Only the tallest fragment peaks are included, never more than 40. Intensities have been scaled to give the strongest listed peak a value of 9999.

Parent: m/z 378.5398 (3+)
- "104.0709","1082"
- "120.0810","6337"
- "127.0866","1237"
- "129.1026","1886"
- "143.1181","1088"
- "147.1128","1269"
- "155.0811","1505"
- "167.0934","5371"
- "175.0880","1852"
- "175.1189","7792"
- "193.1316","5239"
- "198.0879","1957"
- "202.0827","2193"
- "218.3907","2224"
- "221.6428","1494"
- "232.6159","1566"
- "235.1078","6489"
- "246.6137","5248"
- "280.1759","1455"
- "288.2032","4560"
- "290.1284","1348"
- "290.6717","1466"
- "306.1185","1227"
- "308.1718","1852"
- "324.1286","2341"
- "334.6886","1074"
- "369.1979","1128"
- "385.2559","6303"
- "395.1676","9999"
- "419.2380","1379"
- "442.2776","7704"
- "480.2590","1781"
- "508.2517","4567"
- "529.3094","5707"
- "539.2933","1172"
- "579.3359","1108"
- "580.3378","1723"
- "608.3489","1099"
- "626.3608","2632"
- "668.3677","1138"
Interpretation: [+57.0215]-AEHIPSGPLR
Confidence: possible
Next best: AEH[+57.0215]IPSGPLR [unlikely]; AE[+57.0215]HIPSGPLR [unlikely]
Same sequence; the site is what is uncertain.
Observed mass: 1132.598 Da
Annotated peaks, assuming the first: {"127.0866": "int. GP-CO", "155.0811": "int. GP", "175.1189": "y1+", "193.1316": "y3++", "198.0879": "b3++", "221.6428": "y4++", "288.2032": "y2+", "385.2559": "y3+", "395.1676": "b3+", "442.2776": "y4+", "480.2590": "a4+", "508.2517": "b4+", "529.3094": "y5+", "608.3489": "y6-H2O+", "626.3608": "y6+"}

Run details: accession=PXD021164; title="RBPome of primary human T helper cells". The sample was prepared from Homo sapiens. The sample: material: CD4+ T helper cells (TH0 culture); treatment: UV crosslinking; extract: oligo-dT RNA interactome capture eluate, RNase treated. Digestion protease: trypsin. Peptides were fragmented with HCD and the spectra were recorded on Q Exactive HF.